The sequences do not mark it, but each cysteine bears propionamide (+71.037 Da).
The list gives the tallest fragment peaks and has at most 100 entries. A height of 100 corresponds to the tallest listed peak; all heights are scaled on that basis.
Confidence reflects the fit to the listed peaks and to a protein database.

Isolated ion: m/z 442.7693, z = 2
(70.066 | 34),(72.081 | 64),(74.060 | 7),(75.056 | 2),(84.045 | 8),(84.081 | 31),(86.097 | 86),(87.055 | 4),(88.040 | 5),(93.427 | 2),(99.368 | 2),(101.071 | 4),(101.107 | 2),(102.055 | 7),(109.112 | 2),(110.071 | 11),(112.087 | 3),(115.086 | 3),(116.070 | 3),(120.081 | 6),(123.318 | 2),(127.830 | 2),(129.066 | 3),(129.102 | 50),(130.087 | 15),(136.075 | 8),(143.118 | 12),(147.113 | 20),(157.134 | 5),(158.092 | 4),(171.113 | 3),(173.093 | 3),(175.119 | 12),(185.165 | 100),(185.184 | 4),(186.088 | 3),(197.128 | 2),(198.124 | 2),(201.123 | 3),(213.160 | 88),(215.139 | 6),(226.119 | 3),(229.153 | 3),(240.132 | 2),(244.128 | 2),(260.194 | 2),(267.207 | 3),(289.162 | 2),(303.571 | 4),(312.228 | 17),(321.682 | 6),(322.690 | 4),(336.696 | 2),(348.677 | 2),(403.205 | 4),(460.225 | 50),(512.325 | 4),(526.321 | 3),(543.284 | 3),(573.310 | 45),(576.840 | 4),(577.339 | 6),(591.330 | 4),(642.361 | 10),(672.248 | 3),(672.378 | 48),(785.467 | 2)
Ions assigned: immonium V 72.081, immonium L/I 86.097, immonium N 87.055, immonium R-NH3 112.087, internal IG-CO 143.118, y1-NH3 158.092, internal IG 171.113, y1 175.119, a2 185.165, b2 213.160, y3 289.162, b3 312.228, y7++ 336.696, y4 403.205, y5 460.225, y6 573.310, y7 672.378, y8 785.467
Possible identities:
1. VLVIGNGGR	99%
PTMs: none; Chemical formula: C38H69N13O11; Error: +0.1 ppm; Backbone bonds with an ion: 7 of 8; Protein match: Trifunctional purine biosynthetic protein adenosine-3 (GART, Q59A32); Taxon: Bos taurus; Measured neutral mass: 883.524 Da; Order not fixed by the main ion series: none

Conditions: In terms of species, the sample is from Bos taurus. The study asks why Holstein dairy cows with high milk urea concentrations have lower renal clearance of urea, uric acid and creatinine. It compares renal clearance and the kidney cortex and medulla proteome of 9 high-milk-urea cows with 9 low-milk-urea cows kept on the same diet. Conditions of this sample: strain: German Holstein; material: kidney cortex and medulla; medium: total mixed ration, 15% crude protein. Proteins were digested with trypsin. Spectra were acquired on Q Exactive HF.